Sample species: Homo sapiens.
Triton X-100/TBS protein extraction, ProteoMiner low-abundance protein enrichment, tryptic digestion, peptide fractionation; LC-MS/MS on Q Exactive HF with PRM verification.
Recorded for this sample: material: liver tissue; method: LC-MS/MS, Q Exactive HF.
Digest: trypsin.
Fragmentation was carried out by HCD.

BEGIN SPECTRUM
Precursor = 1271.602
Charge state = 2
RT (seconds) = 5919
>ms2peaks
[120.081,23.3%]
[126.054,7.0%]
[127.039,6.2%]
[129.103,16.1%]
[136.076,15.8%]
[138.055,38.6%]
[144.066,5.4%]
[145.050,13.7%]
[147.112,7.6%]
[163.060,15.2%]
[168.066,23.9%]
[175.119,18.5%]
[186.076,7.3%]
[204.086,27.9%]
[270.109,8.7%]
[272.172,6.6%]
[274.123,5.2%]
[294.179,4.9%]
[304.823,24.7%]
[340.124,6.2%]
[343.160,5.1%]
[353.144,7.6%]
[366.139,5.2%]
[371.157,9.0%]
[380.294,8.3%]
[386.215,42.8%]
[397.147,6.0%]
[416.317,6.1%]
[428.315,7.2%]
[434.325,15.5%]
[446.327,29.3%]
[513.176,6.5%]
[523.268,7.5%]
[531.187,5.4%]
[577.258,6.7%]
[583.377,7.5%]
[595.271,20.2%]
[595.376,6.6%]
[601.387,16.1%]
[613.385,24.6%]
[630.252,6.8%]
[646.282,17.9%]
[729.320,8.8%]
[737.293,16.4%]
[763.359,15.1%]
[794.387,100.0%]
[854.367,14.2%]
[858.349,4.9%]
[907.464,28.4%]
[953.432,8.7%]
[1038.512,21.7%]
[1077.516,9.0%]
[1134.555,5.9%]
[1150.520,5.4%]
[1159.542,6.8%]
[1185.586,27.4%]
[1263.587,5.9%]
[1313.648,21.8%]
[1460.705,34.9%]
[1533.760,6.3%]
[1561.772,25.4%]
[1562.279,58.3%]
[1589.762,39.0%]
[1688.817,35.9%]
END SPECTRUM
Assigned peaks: y1 +R at 175.119 | y3 +PN at 386.215 | y4 +H at 523.268 | y7 +PSS at 794.387 | y8 +L at 907.464 | y9 +M at 1038.512 | y10 +F at 1185.586 | y11 +Q at 1313.648 | y12 +F at 1460.705 | y13 +E at 1589.762 | y14 +V at 1688.817 | y20++ at 1159.542 | b6 at 595.271 | b8 +C[+57.0215]V at 854.367 | b9 +V at 953.432 | y20-H2O++ at 1150.520 | b6-H2O at 577.258 | b7-H2O at 737.293 | a3 at 294.179 | int PDG at 270.109 | int PDGT at 371.157 | int PDGTC[+57.0215] at 531.187 | int PDGTC[+57.0215]V at 630.252 | immonium F at 120.081
Interpretation: [-17.0265]-QLPDGTC[+57.0215]VVEFQFMLPSSHPNR 99%
Elemental formula: C112H168N30O34S2
Explained intensity: 49%
Source protein: Acetyl-CoA carboxylase 2 (ACACB, O00763)
Neutral mass: 2541.189 Da
Residues whose order the peaks leave open: Q1-L2, P3-T6, C7-V8, P16-S18, P20-N21